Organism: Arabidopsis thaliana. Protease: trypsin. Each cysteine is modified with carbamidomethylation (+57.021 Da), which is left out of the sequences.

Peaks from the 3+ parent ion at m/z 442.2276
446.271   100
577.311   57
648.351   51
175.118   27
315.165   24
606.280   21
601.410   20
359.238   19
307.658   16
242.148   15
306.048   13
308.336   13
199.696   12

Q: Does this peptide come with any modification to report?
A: No.

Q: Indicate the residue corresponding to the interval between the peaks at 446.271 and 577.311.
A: The gap comes to 131.040. The residue that fits is methionine (M), residue mass 131.040.

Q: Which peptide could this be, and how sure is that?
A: SNLQYAAMSALR, near certain, 99%

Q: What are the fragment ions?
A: [(175.118, "y1"), (242.148, "LQ internal"), (315.165, "b3"), (359.238, "y3"), (446.271, "y4"), (577.311, "y5"), (606.280, "b5"), (648.351, "y6")]